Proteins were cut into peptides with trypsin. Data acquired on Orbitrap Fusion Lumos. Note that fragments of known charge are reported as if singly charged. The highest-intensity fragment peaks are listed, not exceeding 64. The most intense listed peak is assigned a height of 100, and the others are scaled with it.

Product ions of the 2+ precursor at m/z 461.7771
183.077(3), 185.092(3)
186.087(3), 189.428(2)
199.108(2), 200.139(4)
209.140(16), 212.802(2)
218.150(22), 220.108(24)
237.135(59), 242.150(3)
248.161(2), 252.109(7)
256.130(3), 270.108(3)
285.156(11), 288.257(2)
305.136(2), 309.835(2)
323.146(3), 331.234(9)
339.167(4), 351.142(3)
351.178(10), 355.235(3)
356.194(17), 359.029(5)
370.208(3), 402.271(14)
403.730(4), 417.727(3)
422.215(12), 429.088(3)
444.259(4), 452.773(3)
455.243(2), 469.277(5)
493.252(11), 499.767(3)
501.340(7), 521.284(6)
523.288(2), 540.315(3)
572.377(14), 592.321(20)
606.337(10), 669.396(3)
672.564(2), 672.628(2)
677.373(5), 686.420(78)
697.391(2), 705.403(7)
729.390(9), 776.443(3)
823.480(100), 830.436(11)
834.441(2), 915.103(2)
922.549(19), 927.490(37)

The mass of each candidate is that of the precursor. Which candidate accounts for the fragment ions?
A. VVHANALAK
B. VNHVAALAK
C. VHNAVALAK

Candidate C, VHNAVALAK.

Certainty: 0.99
Marked peaks:
186.087 → internal NA
200.139 → y2-H2O
209.140 → a2
218.150 → y2
237.135 → b2
242.150 → internal AVA
252.109 → internal HN
285.156 → internal NAV
323.146 → internal HNA
331.234 → y3
351.178 → b3
355.235 → internal AVAL
356.194 → internal NAVA
402.271 → y4
403.730 → y8-NH3²⁺
422.215 → b4
452.773 → precursor-H2O²⁺
501.340 → y5
521.284 → b5
572.377 → y6
592.321 → b6
669.396 → y7-NH3
686.420 → y7
705.403 → b7
776.443 → b8
823.480 → y8
922.549 → precursor